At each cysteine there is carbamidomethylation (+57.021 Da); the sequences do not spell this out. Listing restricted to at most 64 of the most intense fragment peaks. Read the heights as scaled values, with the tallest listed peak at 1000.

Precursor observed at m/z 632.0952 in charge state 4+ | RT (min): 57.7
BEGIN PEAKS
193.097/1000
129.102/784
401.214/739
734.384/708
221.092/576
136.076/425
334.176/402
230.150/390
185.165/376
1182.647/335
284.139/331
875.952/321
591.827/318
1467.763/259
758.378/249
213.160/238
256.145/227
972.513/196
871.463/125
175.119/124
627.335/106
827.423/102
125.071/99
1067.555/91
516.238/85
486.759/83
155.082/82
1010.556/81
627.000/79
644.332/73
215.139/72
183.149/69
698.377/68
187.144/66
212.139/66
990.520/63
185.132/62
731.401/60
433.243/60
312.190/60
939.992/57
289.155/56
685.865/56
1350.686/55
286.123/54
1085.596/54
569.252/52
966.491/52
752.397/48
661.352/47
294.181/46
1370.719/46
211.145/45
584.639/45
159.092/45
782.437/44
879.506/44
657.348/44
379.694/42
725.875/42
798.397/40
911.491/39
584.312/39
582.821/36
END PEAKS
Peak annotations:
m/z 175.119: y(1)
m/z 401.214: y(3)
m/z 516.238: y(4)
m/z 644.332: y(5)
m/z 758.378: y(6)
m/z 379.694: y(6)++
m/z 871.463: y(7)
m/z 972.513: y(8)
m/z 486.759: y(8)++
m/z 1085.596: y(9)
m/z 1182.647: y(10)
m/z 591.827: y(10)++
m/z 657.348: y(11)++
m/z 1370.719: y(12)
m/z 685.865: y(12)++
m/z 1467.763: y(13)
m/z 734.384: y(13)++
m/z 827.423: y(14)++
m/z 875.952: y(15)++
m/z 939.992: y(16)++
m/z 627.000: y(16)+++
m/z 990.520: y(17)++
m/z 698.377: y(18)+++
m/z 731.401: y(19)+++
m/z 221.092: b(2)
m/z 334.176: b(3)
m/z 433.243: b(4)
m/z 582.821: y(10)-H2O++
m/z 725.875: y(13)-NH3++
m/z 193.097: a(2)
m/z 155.082: internal-PG
m/z 183.149: internal-PL-CO
m/z 185.165: internal-LV-CO
m/z 187.144: internal-IT-CO
m/z 211.145: internal-PL
m/z 212.139: internal-TK-H2O
m/z 213.160: internal-LV
m/z 215.139: internal-IT
m/z 230.150: internal-TK
m/z 256.145: internal-PW-CO
m/z 284.139: internal-PW
m/z 286.123: internal-PGM
m/z 294.181: internal-PLT-H2O
m/z 312.190: internal-PLT
m/z 569.252: internal-PWPGM
m/z 136.076: immonium Y
m/z 159.092: immonium W
m/z 627.335: y(16)+++ iso1
Candidates:
1) GYLVITKPWPGMPLTINKDPER	0.99
Molecular formula: C117H185N29O31S | Calculated monoisotopic mass: 2524.3512 Da | Precursor mass error: +0.2 ppm | Explained intensity: 85% | Backbone bonds with an ion: 19 of 21 | Measured neutral mass: 2524.352 Da | Order not shown by the fragments: G1-Y2, P20-E21

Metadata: Experimental condition: organism: Metallosphaera javensis; material: whole cells; treatment: none (host monoculture). Protein digestion was performed with trypsin. Which instrument and fragmentation? Orbitrap Exploris 480 and HCD.